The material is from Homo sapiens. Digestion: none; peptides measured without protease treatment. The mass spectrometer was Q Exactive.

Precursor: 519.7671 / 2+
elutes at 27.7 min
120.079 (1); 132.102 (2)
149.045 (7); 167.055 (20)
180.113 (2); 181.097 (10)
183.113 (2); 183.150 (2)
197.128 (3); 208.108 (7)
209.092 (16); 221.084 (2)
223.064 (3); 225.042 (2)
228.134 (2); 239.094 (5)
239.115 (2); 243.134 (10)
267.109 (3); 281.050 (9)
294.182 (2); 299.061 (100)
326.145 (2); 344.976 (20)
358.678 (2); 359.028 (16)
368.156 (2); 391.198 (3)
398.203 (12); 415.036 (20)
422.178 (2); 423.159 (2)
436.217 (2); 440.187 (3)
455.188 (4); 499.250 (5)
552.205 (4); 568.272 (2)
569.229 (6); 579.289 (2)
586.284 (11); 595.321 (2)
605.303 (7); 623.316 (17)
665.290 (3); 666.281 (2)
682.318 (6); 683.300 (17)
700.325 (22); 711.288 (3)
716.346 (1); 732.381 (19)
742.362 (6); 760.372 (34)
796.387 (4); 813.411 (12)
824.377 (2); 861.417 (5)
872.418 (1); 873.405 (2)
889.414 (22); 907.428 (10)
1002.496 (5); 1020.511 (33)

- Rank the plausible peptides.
  QPINSTHEL, probability 0.99

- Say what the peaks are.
  y1: 132.102
b2-H2O: 208.108
b2-NH3: 209.092
y2-H2O: 243.134
int(STH): 326.145
int(THE): 368.156
y3: 398.203
b4-NH3: 436.217
int(NSTH): 440.187
int(STHE): 455.188
y4: 499.250
y5-H2O: 568.272
y5: 586.284
b6-H2O: 623.316
y6-H2O: 682.318
y6-NH3: 683.300
y6: 700.325
b7-H2O: 760.372
y7-NH3: 796.387
y7: 813.411
b8-H2O: 889.414
b8: 907.428

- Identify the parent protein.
  Neuronal cell adhesion molecule (NRCAM, Q92823), residues 990 to 998.

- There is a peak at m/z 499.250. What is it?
  The ion y4 gives the peak at m/z 499.250; it corresponds to the last 4 residues (THEL), charge 1+.